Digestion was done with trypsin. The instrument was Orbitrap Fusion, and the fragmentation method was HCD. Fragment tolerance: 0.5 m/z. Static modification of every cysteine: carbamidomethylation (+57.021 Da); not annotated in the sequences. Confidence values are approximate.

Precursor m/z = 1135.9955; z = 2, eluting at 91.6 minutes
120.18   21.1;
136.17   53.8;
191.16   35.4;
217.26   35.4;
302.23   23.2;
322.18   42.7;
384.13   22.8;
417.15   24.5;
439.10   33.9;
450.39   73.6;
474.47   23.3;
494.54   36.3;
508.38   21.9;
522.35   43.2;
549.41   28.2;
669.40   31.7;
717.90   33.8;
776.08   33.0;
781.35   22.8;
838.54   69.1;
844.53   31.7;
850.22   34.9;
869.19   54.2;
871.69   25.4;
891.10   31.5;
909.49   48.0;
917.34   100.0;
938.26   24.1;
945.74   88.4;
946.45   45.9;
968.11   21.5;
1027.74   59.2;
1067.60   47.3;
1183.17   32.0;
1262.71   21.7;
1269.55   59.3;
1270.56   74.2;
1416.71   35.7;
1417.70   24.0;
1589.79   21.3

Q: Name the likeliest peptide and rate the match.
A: AFYGPFGDFSDSAACEVQFR
P(correct): 0.99

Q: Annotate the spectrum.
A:
m/z 120.18: immonium F
m/z 136.17: immonium Y
m/z 191.16: a2
m/z 322.18: y2
m/z 439.10: b4
m/z 450.39: y3
m/z 508.38: a5
m/z 549.41: y4
m/z 838.54: y6
m/z 909.49: y7
m/z 917.34: y16^2
m/z 945.74: y17^2
m/z 1067.60: y9
m/z 1269.55: y11
m/z 1416.71: y12
m/z 1417.70: y12 isotope

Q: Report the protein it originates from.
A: CoA ester lyase (BK022_25435, A0A1S1NV59), residues 242 to 261; number of other genes with the same peptide: 2.

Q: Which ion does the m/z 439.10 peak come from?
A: The ion b4 accounts for m/z 439.10: the first 4 residues (AFYG), charge 1+.

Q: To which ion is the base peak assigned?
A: The signal at m/z 917.34 is annotated y16^2: the last 16 residues (PFGDFSDSAACEVQFR), charge 2+.

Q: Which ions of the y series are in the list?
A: y2, y3, y4, y6, y7, y9, y11, y12, y16 and y17.